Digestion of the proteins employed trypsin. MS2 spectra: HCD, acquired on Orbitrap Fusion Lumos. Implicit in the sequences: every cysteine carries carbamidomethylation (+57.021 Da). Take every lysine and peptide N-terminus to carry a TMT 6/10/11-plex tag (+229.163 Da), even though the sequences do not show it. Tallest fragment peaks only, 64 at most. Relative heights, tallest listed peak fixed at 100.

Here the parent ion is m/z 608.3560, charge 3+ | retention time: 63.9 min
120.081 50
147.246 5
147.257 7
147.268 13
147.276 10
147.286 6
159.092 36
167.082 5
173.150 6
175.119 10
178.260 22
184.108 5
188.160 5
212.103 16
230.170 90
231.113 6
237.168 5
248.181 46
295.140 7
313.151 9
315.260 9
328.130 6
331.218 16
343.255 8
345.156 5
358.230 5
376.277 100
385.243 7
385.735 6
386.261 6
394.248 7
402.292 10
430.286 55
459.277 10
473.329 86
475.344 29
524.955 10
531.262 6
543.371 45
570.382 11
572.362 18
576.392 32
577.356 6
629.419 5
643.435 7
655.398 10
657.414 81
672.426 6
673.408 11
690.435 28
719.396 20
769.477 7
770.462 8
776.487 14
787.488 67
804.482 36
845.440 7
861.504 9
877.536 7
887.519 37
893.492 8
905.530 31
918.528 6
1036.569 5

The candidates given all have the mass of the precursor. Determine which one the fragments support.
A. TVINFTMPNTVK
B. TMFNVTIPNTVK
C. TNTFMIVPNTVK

Candidate A: TVINFTMPNTVK. The b and y ions that match come to 14 for A, 8 for B and 8 for C.

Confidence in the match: confident, 99%
Labelled peaks:
ion	m/z
immonium F	120.081
int PN-CO	184.108
int PN	212.103
whole tag	230.170
int PNT-H2O	295.140
int PNT	313.151
b1	331.218
y1	376.277
y5-H2O(2+)	385.243
y5-NH3(2+)	385.735
y5(2+)	394.248
a2	402.292
b2	430.286
y2	475.344
b3	543.371
y3	576.392
a4	629.419
b4	657.414
y4-H2O	672.426
y4-NH3	673.408
y4	690.435
y5-H2O	769.477
y5-NH3	770.462
a5	776.487
y5	787.488
b5	804.482
a6	877.536
b6-H2O	887.519
b6	905.530
y6	918.528
b7	1036.569